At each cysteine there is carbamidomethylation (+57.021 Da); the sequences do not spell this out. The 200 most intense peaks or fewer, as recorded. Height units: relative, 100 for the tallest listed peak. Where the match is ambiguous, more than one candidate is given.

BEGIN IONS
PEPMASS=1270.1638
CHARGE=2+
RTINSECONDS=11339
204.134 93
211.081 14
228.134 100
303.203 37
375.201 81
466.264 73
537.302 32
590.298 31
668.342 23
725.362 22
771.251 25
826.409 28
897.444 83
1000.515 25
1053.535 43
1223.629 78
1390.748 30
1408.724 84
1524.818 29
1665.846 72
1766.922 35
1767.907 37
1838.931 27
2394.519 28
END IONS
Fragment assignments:
m/z 204.134: y2
m/z 303.203: y3
m/z 466.264: y4
m/z 537.302: y5
m/z 668.342: y6
m/z 725.362: y7
m/z 826.409: y8
m/z 897.444: y9
m/z 1053.535: y11
m/z 1223.629: y13
m/z 1408.724: y15
m/z 1665.846: y18
m/z 1766.922: y19
m/z 228.134: b2
m/z 375.201: b3
m/z 1000.515: b10-H2O
Match: LNFIDVATGSLGQGLGVATGMAYVGK
Posterior probability: 99%
Alternatives: none
Modified residues: none
Elemental formula: C113H183N29O35S
Precursor mass error: -0.9 ppm
Protein match: transketolase (tkt-1, O17759)
Species: Caenorhabditis elegans

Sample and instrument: This sample is of Caenorhabditis elegans origin. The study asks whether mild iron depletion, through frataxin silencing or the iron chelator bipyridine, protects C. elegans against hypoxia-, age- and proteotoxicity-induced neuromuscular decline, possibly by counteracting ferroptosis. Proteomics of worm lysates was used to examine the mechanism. The sample: material: whole worms; extract: tryptic digest of worm lysate. Digestion of the proteins employed trypsin. Tandem mass spectra were obtained on Q Exactive.